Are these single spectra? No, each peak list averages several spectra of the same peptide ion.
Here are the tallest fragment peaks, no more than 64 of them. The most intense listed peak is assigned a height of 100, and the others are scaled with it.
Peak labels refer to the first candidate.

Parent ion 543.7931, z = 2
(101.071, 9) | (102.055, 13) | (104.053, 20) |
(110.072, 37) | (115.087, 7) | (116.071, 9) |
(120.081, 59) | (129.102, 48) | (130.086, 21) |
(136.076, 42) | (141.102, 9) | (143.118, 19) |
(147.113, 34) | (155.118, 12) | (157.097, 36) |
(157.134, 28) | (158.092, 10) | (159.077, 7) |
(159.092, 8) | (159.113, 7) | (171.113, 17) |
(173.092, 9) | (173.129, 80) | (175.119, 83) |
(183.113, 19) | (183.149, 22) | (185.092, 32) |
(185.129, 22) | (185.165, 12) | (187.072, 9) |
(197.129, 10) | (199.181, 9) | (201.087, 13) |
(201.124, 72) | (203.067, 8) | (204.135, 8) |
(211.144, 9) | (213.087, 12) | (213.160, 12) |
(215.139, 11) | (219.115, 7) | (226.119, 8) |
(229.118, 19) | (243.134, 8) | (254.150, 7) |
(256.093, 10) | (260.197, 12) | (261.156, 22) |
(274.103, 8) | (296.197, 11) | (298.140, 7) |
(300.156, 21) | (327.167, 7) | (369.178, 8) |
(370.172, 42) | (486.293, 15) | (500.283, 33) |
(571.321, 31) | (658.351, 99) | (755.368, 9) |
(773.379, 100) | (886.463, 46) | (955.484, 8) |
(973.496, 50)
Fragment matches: 175.119 y1 +R; 500.283 y4 +LPD; 571.321 y5 +A; 658.351 y6 +S; 773.379 y7 +D; 886.463 y8 +L; 973.496 y9 +S; 201.124 b2 +LS; 158.092 y1-NH3; 370.172 y3-NH3; 755.368 y7-H2O; 955.484 y9-H2O; 183.113 b2-H2O; 296.197 b3-H2O; 173.129 a2; 157.134 int(AL-CO); 159.077 int(SA); 183.149 int(LP-CO); 185.092 int(PD-CO); 185.129 int(AL); 203.067 int(DS); 211.144 int(LP); 213.087 int(PD); 229.118 int(LD); 256.093 int(DSA-H2O); 274.103 int(DSA)
Proposed peptides: {"LSLDSALPDR": 0.99}
Mods: none
Elemental formula: C46H79N13O17
Theoretical neutral mass: 1085.5717 Da
Stretches of unproven order: L7-D9

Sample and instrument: The sample is from Escherichia coli. Fragmentation | HCD.